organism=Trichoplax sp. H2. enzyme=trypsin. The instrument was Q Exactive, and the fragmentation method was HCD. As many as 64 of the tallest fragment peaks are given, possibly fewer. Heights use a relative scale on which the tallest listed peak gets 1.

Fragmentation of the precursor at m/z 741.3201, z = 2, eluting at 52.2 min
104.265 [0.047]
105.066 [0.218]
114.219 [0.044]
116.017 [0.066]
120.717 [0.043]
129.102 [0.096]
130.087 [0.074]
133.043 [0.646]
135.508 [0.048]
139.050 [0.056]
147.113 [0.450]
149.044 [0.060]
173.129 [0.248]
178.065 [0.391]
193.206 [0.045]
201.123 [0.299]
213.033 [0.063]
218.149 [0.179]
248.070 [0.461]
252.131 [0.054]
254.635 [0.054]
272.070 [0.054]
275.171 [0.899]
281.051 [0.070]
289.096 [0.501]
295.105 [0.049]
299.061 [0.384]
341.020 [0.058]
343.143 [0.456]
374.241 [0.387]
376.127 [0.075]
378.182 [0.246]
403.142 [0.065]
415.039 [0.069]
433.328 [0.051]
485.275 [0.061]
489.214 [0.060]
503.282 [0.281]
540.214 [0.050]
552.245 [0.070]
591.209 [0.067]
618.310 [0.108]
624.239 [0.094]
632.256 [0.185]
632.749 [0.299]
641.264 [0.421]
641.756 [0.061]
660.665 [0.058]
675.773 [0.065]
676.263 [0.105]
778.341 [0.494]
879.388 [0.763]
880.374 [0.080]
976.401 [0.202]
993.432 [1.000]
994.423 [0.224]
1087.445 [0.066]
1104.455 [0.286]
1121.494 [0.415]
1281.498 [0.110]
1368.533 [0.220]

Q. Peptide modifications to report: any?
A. Yes, specifically carbamidomethylation on C3 and carbamidomethylation on C7.

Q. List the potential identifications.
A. ISC(cam)QNTC(cam)DEVGAK - very strong

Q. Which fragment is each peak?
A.
147.113  y(1)
218.149  y(2)
275.171  y(3)
374.241  y(4)
503.282  y(5)
618.310  y(6)
778.341  y(7)
879.388  y(8)
993.432  y(9)
1121.494  y(10)
641.264  y(11)^2
201.123  b(2)
489.214  b(4)
129.102  y(1)-H2O
130.087  y(1)-NH3
485.275  y(5)-H2O
976.401  y(9)-NH3
1104.455  y(10)-NH3
552.245  y(10)-H2O^2
632.256  y(11)-H2O^2
632.749  y(11)-NH3^2
675.773  y(12)-H2O^2
676.263  y(12)-NH3^2
343.143  b(3)-H2O
173.129  a(2)
248.070  internal SC(cam)
289.096  internal C(cam)Q
376.127  internal SC(cam)Q
403.142  internal C(cam)QN
133.043  imm(C(cam))

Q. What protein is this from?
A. Glucosidase 2 subunit beta (TRIADDRAFT_64136, B3S3S3, Trichoplax adhaerens), residues 121 to 133.

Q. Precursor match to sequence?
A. The m/z should be 741.3216 in theory, so the error is -2.0 ppm.

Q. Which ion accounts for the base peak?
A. That peak, m/z 993.432, is y(9): the last 9 residues (NTCDEVGAK), charge 1+.

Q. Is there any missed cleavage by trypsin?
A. Missed sites: 0.